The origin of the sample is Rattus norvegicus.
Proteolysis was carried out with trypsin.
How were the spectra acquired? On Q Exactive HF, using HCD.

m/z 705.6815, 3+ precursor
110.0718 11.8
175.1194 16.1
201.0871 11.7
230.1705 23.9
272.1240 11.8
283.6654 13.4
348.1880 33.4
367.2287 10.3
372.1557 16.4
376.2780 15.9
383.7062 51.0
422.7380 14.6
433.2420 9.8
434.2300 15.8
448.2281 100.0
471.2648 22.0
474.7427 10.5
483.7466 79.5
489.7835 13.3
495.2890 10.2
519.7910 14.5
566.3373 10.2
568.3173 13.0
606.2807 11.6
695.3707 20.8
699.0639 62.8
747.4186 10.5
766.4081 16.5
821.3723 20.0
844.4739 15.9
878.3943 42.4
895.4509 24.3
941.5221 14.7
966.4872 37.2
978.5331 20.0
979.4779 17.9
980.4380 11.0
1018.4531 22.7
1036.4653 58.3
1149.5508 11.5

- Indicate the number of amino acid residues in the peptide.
  The peptide has 18 residues.

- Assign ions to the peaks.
  y1 +R 175.1194, y4 +WMN 606.2807, y7 +GGT 821.3723, y8 +G 878.3943, y10 +GT 1036.4653, y11 +L 1149.5508, b1 +(+229.16)-H 367.2287, b2 +Q 495.2890, b3++ +A 283.6654, b4 +E 695.3707, b4++ 348.1880, b5 +A 766.4081, b5++ 383.7062, b6 +E 895.4509, b6++ 448.2281, b7 +A 966.4872, b7++ 483.7466, y10-H2O 1018.4531, b7-H2O++ 474.7427, int AE 201.0871, int AEA 272.1240, H immonium 110.0718, cleaved tag 230.1705

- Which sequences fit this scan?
  (+229.16)-HQAEAEALGTGGGTWMNR [0.99]

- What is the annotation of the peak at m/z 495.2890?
  The peak at m/z 495.2890 is assigned to b2, which represents the first 2 residues (HQ), charge 1+.

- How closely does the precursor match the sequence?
  The calculated m/z equals 705.6795; accordingly, the error equals +2.9 ppm.